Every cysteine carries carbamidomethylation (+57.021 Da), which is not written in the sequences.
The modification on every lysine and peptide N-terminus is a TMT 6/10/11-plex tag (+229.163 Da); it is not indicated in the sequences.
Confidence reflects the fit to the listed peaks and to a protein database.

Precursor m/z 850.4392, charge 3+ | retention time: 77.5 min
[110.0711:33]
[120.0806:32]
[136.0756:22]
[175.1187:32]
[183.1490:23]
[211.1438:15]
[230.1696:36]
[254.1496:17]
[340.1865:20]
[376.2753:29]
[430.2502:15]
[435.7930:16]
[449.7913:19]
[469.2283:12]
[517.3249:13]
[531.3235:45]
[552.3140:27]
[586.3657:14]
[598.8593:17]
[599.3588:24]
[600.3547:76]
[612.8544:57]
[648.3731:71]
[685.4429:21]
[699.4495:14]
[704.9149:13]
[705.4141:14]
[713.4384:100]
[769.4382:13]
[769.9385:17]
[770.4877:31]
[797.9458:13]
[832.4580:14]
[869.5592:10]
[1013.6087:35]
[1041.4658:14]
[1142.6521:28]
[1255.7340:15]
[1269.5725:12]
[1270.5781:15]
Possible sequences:
* AELGIPLEEVDLNEMDYLTR | 0.90
Mods: only the fixed ones | Calculated monoisotopic mass: 2548.2934 Da | Protein: Isopentenyl-diphosphate Delta-isomerase 1 (Idi1, P58044) | Protein positions: 114-133 | Taxon: Mus musculus | Observed mass: 2548.296 Da | Order not fixed by the main ion series: A1-E2, L3-G4, P6-V10, D11-L12, N13-D16, Y17-T19
Labelled peaks: 713.4384 is b5, 600.3547 is b4, 230.1696 is intact tag, 175.1187 is y1, 552.3140 is y4, 136.0756 is Imm-Y, 685.4429 is a5, 340.1865 is internal-PLE, 1270.5781 is y10 M+1, 430.2502 is b2, 1041.4658 is y8, 469.2283 is internal-PLEE, 1269.5725 is y10
Likely interfering peptide: DKPVYYALEGSVAIAGAVIR (3+, m/z 850.83): 586.3657 is y6, 699.4495 is y7, 770.4877 is y8, 869.5592 is y9, 1013.6087 is y11, 1142.6521 is y12, 1255.7340 is y13

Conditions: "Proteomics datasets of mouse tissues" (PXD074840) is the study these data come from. The sample material stems from Mus musculus. Experimental condition: strain: C57BL/6N; sex: male and female mixed in TMT set. Proteins were subjected to digestion with trypsin. Instrument and fragmentation method: Orbitrap Exploris 240, HCD.